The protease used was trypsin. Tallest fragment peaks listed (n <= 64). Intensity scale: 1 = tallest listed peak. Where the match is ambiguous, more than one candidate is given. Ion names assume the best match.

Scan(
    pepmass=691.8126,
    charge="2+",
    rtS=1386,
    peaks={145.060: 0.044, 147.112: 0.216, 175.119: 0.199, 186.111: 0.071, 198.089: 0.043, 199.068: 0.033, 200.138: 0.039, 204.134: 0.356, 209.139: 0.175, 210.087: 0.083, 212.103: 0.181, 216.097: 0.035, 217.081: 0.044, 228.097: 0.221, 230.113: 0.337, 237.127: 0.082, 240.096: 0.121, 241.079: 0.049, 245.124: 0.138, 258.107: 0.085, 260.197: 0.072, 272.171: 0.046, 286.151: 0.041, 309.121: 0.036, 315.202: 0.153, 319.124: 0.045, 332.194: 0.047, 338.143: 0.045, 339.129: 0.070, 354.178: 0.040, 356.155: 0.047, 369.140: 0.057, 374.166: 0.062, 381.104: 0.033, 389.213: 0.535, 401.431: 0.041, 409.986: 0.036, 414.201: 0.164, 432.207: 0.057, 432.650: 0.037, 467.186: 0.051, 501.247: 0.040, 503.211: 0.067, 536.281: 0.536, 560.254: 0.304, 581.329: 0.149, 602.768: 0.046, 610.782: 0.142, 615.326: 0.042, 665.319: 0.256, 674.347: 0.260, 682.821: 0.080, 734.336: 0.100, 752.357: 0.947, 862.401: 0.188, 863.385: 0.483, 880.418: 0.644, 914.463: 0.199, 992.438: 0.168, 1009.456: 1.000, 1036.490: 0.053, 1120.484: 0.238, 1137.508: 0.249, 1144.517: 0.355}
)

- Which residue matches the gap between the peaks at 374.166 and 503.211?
  The residue matching the gap of 129.045 is glutamate (E), residue mass 129.043.

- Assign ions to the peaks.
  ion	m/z
y1	147.112
y2	204.134
y3	332.194
y4	389.213
y5	536.281
y6	665.319
y7	752.357
y8	880.418
y9	1009.456
y10	1137.508
b2	145.060
b4	374.166
b5	503.211
y8-H2O	862.401
y8-NH3	863.385
y9-NH3	992.438
y10-NH3	1120.484
y10-H2O²⁺	560.254
y11-H2O²⁺	610.782
b3-H2O	228.097
b4-H2O	356.155
int QS-H2O	198.089
int TQ-H2O	212.103
int QS	216.097
int SE	217.081
int TQ	230.113
int QE-H2O	240.096
int QE	258.107

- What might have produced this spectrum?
  GSTQEQSEFGQGK (confidence 99%)

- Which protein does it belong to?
  Protein RRP6-like 2 (RRP6L2, A9LLI7), residues 841 to 853 (not unique: other genes encoding it, 3).

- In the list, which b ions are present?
  b2, b4 and b5.

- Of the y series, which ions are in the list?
  y1, y2, y3, y4, y5, y6, y7, y8, y9 and y10.

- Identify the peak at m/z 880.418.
  m/z 880.418 is y8: the last 8 residues (QSEFGQGK), charge 1+.